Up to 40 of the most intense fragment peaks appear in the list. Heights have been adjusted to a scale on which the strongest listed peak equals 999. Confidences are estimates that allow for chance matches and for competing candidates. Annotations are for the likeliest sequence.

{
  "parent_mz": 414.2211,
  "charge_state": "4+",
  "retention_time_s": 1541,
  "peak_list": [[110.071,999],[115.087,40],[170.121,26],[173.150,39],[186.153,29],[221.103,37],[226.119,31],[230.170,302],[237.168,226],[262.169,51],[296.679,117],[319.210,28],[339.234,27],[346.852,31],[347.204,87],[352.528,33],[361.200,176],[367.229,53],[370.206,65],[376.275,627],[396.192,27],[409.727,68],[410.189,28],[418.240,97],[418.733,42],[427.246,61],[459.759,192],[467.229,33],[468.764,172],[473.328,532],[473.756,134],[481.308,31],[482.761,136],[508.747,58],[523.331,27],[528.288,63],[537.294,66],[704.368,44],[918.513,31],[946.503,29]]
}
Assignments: 376.28 -> y1, 473.33 -> y2, 237.17 -> y2^2, 367.23 -> b1, 523.33 -> b2, 262.17 -> b2^2, 410.19 -> b4^2, 296.68 -> b3-98^2, 361.20 -> b4-98^2, 409.73 -> b5-98^2, 946.50 -> b6-98, 473.76 -> b6-98^2, 339.23 -> a1, 226.12 -> PQ internal, 110.07 -> H immonium, 230.17 -> tag ion
Candidate: (tmt)-HRS(ph)EPQHPK(tmt) (prob. 0.99)
Modified residues: a TMT 6/10/11-plex tag on the N-terminus, phosphorylation on S3 and a TMT 6/10/11-plex tag on K9
Elemental formula: C63[13C]8H115N20[15N]2O21P
Error: -0.1 ppm
Cleavages seen: 5 of 8
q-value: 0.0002
Protein match: Pleckstrin homology domain-containing family A member 2 (PLEKHA2, Q9HB19)
Location: 399-407
Taxon: Homo sapiens
Stretches of unproven order: S3-E4, P5-H7

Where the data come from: The sample originates from Homo sapiens. Recorded for this sample: strain: HuCCT1; material: biliary tract cancer cells; extract: IMAC phosphopeptide enrichment. Digestion enzyme: trypsin. Data were collected on Q Exactive.